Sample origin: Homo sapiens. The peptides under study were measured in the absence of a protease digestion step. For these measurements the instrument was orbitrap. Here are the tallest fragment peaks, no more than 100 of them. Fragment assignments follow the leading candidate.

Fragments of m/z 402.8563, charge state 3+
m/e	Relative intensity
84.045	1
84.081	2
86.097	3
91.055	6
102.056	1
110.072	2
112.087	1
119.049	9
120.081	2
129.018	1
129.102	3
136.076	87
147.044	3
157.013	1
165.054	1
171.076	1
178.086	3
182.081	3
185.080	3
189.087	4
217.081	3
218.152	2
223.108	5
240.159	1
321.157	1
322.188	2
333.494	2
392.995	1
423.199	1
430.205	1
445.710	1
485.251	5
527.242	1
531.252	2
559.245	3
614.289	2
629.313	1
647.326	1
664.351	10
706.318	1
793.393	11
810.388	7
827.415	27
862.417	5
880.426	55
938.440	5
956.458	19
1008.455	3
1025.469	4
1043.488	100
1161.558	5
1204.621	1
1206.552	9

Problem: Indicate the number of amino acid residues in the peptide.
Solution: Residue count: 9.

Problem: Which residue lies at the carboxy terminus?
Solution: Tyrosine (Y)

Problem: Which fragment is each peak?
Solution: 182.081 is y1, 485.251 is y3, 614.289 is y4, 827.415 is y6, 956.458 is y7, 1043.488 is y8, 1025.469 is b8, 321.157 is y2-NH3, 810.388 is y6-NH3, 938.440 is y7-H2O, 1008.455 is b8-NH3, 223.108 is a2, 1206.552 is precursor, 189.087 is internal-SE-CO, 217.081 is internal-SE, 430.205 is internal-SEGR, 84.045 is imm(E-H2O), 102.056 is imm(E), 112.087 is imm(R-NH3), 120.081 is imm(F), 136.076 is imm(Y)

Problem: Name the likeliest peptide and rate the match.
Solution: YSEGREFRY
Reliability: firm, 99%

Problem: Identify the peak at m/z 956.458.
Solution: That's y7 at m/z 956.458, in other words the last 7 residues (EGREFRY), charge 1+.